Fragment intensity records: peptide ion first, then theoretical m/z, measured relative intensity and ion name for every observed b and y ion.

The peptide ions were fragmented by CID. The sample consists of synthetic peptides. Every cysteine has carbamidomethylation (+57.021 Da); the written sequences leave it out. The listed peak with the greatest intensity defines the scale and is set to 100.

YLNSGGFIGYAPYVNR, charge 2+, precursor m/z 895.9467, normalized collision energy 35
289.162: 4 y2
388.230: 3 y3
391.198: 2 b3
478.230: 2 b4
535.251: 2 b5
551.294: 2 y4
592.273: 1 b6
648.346: 98 y5
719.383: 58 y6
739.341: 10 b7
757.873: 9 y14²⁺
814.415: 2 y15²⁺
852.425: 21 b8
882.447: 19 y7
909.446: 4 b9
939.468: 100 y8
1052.552: 37 y9
1072.510: 15 b10
1143.547: 32 b11
1199.621: 10 y10
1240.600: 1 b12
1256.642: 9 y11
1313.664: 9 y12
1400.696: 6 y13
1403.663: 4 b13
1502.731: 7 b14
1514.739: 2 y14
1616.774: 2 b15

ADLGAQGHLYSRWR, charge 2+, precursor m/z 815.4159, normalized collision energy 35
665.842: 1 y11²⁺
722.384: 100 y12²⁺
750.353: 3 b8
863.437: 2 b9
1269.633: 1 b12

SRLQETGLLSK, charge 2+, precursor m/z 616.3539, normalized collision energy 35
234.145: 39 y2
244.140: 7 b2
347.229: 20 y3
357.224: 5 b3
443.243: 7 b8²⁺
460.313: 5 y4
485.283: 23 b4
499.785: 5 b9²⁺
517.334: 14 y5
543.301: 9 b10²⁺
572.838: 2 y10²⁺
715.373: 11 b6
747.425: 7 y7
772.395: 23 b7
875.483: 5 y8
885.479: 75 b8
988.567: 11 y9
998.563: 100 b9
1085.595: 34 b10

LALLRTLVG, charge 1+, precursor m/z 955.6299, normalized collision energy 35
298.213: 4 b3
411.297: 4 b4
545.341: 5 y5
567.398: 33 b5
658.425: 7 y6
668.445: 13 b6
771.509: 7 y7
781.529: 27 b7
842.546: 5 y8
880.598: 100 b8

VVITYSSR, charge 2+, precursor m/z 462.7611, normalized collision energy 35
199.144: 32 b2
262.151: 2 y2
312.228: 10 b3
349.183: 9 y3
363.693: 15 y6²⁺
413.276: 9 b4
512.246: 17 y4
576.339: 3 b5
613.294: 37 y5
663.371: 1 b6
726.378: 100 y6
825.446: 2 y7

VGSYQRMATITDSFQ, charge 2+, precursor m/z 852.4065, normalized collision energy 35
294.145: 6 y2
381.177: 4 y3
496.204: 5 y4
535.251: 1 b5
597.251: 40 y5
649.314: 1 y11²⁺
662.322: 4 b12²⁺
691.352: 5 b6
705.838: 8 b13²⁺
710.336: 10 y6
730.846: 2 y12²⁺
774.362: 1 y13²⁺
779.372: 16 b14²⁺
802.872: 2 y14²⁺
811.383: 16 y7
822.393: 8 b7
882.420: 3 y8
893.430: 28 b8
994.477: 17 b9
1013.461: 2 y9
1107.562: 100 b10
1169.562: 3 y10
1208.609: 18 b11
1297.620: 1 y11
1323.636: 12 b12
1410.668: 11 b13
1557.737: 8 b14

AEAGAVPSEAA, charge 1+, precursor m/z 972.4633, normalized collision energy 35
400.183: 2 b5
474.219: 100 y5
499.251: 11 b6
573.288: 6 y6
683.336: 3 b8
701.346: 2 y8
772.384: 7 y9
812.378: 20 b9
883.416: 26 b10
901.426: 2 y10